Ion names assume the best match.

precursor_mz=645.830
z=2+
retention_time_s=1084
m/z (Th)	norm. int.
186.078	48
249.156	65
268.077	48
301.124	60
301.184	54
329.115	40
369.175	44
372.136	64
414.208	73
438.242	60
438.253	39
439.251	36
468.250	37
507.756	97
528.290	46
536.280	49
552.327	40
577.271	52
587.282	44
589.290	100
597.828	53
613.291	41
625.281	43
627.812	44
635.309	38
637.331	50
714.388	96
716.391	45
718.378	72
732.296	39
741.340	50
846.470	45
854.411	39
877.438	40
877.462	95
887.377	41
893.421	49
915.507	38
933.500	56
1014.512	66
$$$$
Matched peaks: y3 +GPK (301.18) | y4 +H (438.24) | y6 +YI (714.39) | y7 +Y (877.44) | y8 +H (1014.51) | y8++ (507.76) | y9++ +Y (589.29) | b3 +IYH (414.21) | b4 +Y (577.27) | a2 (249.16)
Peptide: IYHYYIHGPK
Certainty: confident, 99%
Modifications: none
Intensity explained: 33%
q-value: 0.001
Protein: Structural maintenance of chromosomes flexible hinge domain-containing protein 1 (SMCHD1, A6NHR9)
Specificity: one end was not made by the enzyme

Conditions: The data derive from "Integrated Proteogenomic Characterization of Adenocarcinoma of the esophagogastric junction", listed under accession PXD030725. organism=Homo sapiens. Sample conditions: material: esophagogastric junction tissue. Digestion enzyme: trypsin. The data come from autoflex.